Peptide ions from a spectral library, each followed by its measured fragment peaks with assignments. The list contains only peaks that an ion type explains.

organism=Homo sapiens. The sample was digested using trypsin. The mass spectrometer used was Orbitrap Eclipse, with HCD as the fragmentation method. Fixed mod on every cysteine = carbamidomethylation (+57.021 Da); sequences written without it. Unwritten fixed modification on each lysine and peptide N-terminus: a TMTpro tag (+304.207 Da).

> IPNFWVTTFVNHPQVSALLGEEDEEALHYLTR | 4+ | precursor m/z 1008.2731
110.071 30 imm. H
120.081 22 imm. F
159.092 52 imm. W
175.119 12 y1
187.071 6 internal GE
212.103 16 internal PN
226.119 18 internal PQ
235.119 4 internal HP
241.082 5 internal EE-H2O
245.077 5 internal ED
251.150 6 internal LH
259.092 4 internal EE
259.140 3 y2-NH3
273.135 6 internal HY-CO
276.167 8 y2
301.129 8 internal HY
305.215 18 tag ion
322.187 4 internal ALH
325.187 8 internal PQV
334.154 4 internal FW
345.190 5 y5(2+)
359.171 12 internal PNF
374.119 4 internal EED
389.251 9 y3
390.304 31 a1
414.214 6 internal LHY
418.299 100 b1
483.256 4 internal PQVSA
545.251 5 internal PNFW
552.314 25 y4
629.394 28 b3
644.319 4 internal PNFWV
672.346 7 y5-NH3
689.373 27 y5
748.468 9 a4
776.463 43 b4
802.457 14 y6
873.493 17 y7
934.547 4 a5
962.540 8 b5
1002.535 14 y8
1061.610 6 b6
1113.577 4 y9-H2O
1131.578 14 y9
1246.604 11 y10
1375.646 8 y11
1561.709 12 y13
1562.711 14 y13 isotope
1674.791 4 y14
1675.796 6 y14 isotope
Estimated confidence: 99%